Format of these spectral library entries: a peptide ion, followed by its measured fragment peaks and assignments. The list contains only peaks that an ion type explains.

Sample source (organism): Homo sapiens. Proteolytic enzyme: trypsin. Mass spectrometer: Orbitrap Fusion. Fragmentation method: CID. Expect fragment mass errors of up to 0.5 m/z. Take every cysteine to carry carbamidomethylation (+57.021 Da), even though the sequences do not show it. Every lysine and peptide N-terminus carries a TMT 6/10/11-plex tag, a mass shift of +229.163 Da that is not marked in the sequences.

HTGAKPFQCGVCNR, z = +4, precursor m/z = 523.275
442.8 | 0.70 b8+++
449.2 | 0.21 y3
450.4 | 0.08 y3 13C
468.1 | 0.06 b2
477.5 | 1.00 b5++
496.2 | 0.59 b9+++
515.0 | 0.78 b10+++
548.2 | 0.25 y4
569.6 | 0.36 y9++
599.5 | 0.17 b7++
605.2 | 0.24 y5
606.3 | 0.11 y5 13C
663.6 | 0.21 b8++
765.2 | 0.20 y6
766.2 | 0.10 y6 13C
772.0 | 0.08 b10++
ID confidence: 0.99

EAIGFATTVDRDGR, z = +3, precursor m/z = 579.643
232.2 | 0.12 y2
454.6 | 0.12 y13-H2O+++ or y13-NH3+++
543.4 | 0.02 b3
717.4 | 0.07 y6
718.3 | 0.03 y6 13C
747.4 | 0.03 b5
753.8 | 1.00 b12++
782.0 | 0.05 b13++
ID confidence: 0.99

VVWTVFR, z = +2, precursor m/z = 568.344
175.3 | 0.14 y1
322.3 | 0.12 y2
329.3 | 0.50 b1
400.5 | 0.11 a2
428.3 | 0.29 b2
522.3 | 0.15 y4
559.6 | 0.87 prec-H2O++
614.4 | 0.24 b3
708.3 | 0.37 y5
715.3 | 0.49 b4
716.2 | 0.11 b4 13C
796.3 | 0.40 b5-H2O
807.3 | 1.00 y6
808.4 | 0.14 y6 13C
814.3 | 0.61 b5
815.3 | 0.21 b5 13C
961.3 | 0.55 b6
962.4 | 0.13 b6 13C
ID confidence: 0.99